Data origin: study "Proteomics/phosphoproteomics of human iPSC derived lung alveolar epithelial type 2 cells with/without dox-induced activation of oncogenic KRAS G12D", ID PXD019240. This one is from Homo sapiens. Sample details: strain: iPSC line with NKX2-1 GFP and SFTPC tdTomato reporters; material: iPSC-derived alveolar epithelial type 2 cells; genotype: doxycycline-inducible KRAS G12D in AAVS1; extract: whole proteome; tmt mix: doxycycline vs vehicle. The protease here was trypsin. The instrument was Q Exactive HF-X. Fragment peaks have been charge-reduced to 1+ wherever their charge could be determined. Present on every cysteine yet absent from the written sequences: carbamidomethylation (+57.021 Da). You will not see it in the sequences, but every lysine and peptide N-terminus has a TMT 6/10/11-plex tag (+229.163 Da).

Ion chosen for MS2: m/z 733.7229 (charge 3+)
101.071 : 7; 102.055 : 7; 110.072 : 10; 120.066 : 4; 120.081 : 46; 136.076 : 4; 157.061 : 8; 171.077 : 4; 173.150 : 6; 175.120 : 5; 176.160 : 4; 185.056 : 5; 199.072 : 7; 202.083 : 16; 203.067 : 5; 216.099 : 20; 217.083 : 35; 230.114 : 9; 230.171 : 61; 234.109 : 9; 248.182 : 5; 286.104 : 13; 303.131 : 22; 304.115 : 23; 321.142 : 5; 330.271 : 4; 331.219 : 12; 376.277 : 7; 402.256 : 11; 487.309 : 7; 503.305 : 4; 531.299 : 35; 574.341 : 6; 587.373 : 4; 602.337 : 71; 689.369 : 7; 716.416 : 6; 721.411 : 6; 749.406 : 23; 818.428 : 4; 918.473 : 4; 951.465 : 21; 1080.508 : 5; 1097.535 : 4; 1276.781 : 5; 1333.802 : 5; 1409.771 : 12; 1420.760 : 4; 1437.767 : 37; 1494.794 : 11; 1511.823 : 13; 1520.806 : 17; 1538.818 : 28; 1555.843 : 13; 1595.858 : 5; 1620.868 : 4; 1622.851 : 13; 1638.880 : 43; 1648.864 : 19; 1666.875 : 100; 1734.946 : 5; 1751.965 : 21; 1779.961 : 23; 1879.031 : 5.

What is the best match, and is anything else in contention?
1. TAEAFSDEKTQIVSNT: 99%

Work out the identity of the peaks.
{"y1": 120.066, "y2": 234.109, "y3": 321.142, "b1": 331.219, "b2": 402.256, "b3": 531.299, "b4": 602.337, "b5": 749.406, "b7": 951.465, "b8": 1080.508, "b9": 1437.767, "b10": 1538.818, "b11": 1666.875, "b12": 1779.961, "b13": 1879.031, "y1-18": 102.055, "y2-18": 216.099, "y2-17": 217.083, "y3-18": 303.131, "y3-17": 304.115, "b6-18": 818.428, "b10-18": 1520.806, "b11-18": 1648.864, "a3": 503.305, "a4": 574.341, "a5": 721.411, "a9": 1409.771, "a11": 1638.880, "a12": 1751.965, "internal SD-18": 185.056, "internal SN": 202.083, "internal SD": 203.067, "internal TQ": 230.114, "internal EK": 487.309, "internal KTQ": 587.373, "internal SDEK": 689.369, "internal EKTQ": 716.416, "imm(Q)": 101.071, "imm(F)": 120.081, "tag ion": 230.171}

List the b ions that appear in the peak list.
b1, b2, b3, b4, b5, b7, b8, b9, b10, b11, b12 and b13.